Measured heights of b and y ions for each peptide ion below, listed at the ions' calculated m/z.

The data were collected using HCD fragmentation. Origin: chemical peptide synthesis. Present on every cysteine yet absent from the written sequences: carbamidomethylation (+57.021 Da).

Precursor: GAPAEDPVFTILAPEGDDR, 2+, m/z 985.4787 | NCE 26
(175.119, 4) y1 / (226.119, 4) b3 /
(290.146, 7) y2 / (297.156, 5) b4 /
(426.198, 10) b5 / (462.194, 3) y4 /
(541.225, 10) b6 / (688.290, 73) y6 /
(715.370, 7) y13(2+) / (737.346, 8) b8 /
(759.327, 42) y7 / (872.411, 36) y8 /
(884.415, 10) b9 / (921.449, 100) y17(2+) /
(985.495, 62) y9 / (1086.543, 26) y10 /
(1098.547, 6) b11 / (1211.631, 7) b12 /
(1233.611, 23) y11 / (1282.668, 10) b13 /
(1332.679, 4) y12 / (1429.732, 60) y13 /
(1544.759, 15) y14 / (1673.802, 4) y15

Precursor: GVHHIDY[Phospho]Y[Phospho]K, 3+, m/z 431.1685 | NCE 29
(147.113, 15) y1 / (157.097, 11) b2 /
(294.156, 14) b3 / (330.167, 4) b6(2+) /
(390.142, 12) y2 / (431.215, 30) b4 /
(499.675, 65) y6(2+) / (568.204, 100) y7(2+) /
(633.172, 20) y3 / (748.199, 42) y4 /
(861.283, 35) y5 / (998.342, 8) y6

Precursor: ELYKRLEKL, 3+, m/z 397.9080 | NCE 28
(132.102, 13) y1 / (243.134, 3) b2 /
(260.197, 5) y2 / (329.716, 7) y5(2+) /
(345.700, 1) b5(2+) / (389.239, 2) y3 /
(393.763, 21) y6(2+) / (402.242, 1) b6(2+) /
(475.295, 62) y7(2+) / (502.324, 2) y4 /
(530.811, 100) b8(2+) / (531.837, 19) y8(2+) /
(658.425, 3) y5 / (690.393, 10) b5 /
(786.520, 3) y6 / (803.477, 2) b6 /
(932.520, 6) b7 / (949.583, 1) y7

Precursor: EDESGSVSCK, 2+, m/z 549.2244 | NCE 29
(147.113, 18) y1 / (245.077, 34) b2 /
(307.143, 35) y2 / (394.175, 100) y3 /
(493.244, 35) y4 / (580.276, 34) y5 /
(637.297, 100) y6 / (724.329, 90) y7 /
(853.372, 46) y8

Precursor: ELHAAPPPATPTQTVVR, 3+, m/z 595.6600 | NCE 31
(175.119, 6) y1 / (274.187, 2) y2 /
(310.164, 41) b6(2+) / (358.690, 69) b7(2+) /
(373.256, 2) y3 / (380.193, 10) b3 /
(400.735, 47) y7(2+) / (407.216, 17) b8(2+) /
(442.735, 7) b9(2+) / (451.259, 11) y8(2+) /
(474.303, 10) y4 / (493.259, 2) b10(2+) /
(522.267, 38) b5 / (583.830, 2) y11(2+) /
(602.362, 18) y5 / (619.320, 35) b6 /
(703.410, 26) y6 / (716.373, 7) b7 /
(800.462, 100) y7 / (884.462, 14) b9 /
(901.510, 16) y8 / (972.547, 11) y9 /
(985.510, 7) b10 / (1069.600, 16) y10

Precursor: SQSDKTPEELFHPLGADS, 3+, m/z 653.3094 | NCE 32
(106.050, 100) y1 / (216.098, 36) b2 /
(221.077, 73) y2 / (349.135, 4) y4 /
(437.201, 5) b8(2+) / (501.722, 7) b9(2+) /
(546.252, 16) b5 / (558.264, 4) b10(2+) /
(559.272, 50) y6 / (647.299, 71) b6 /
(656.314, 7) y12(2+) / (696.331, 12) y7 /
(700.328, 30) b12(2+) / (748.854, 9) b13(2+) /
(805.396, 20) b14(2+) / (828.399, 4) y15(2+) /
(833.907, 31) b15(2+) / (843.400, 17) y8 /
(869.426, 20) b16(2+) / (871.915, 5) y16(2+) /
(873.395, 9) b8 / (926.939, 39) b17(2+) /
(956.484, 11) y9 / (1002.437, 20) b9 /
(1085.526, 9) y10 / (1115.521, 9) b10 /
(1262.590, 20) b11 / (1311.622, 32) y12 /
(1399.649, 18) b12

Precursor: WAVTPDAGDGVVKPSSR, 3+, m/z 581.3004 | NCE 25
(258.124, 41) b2 / (357.192, 11) b3 /
(415.248, 3) y8(2+) / (446.236, 7) y4 /
(458.240, 7) b4 / (501.272, 1) y10(2+) /
(536.791, 8) y11(2+) / (574.331, 3) y5 /
(594.304, 4) y12(2+) / (642.831, 100) y13(2+) /
(673.399, 4) y6 / (693.355, 62) y14(2+) /
(742.889, 52) y15(2+) / (778.407, 18) y16(2+) /
(829.489, 3) y8 / (1284.654, 1) y13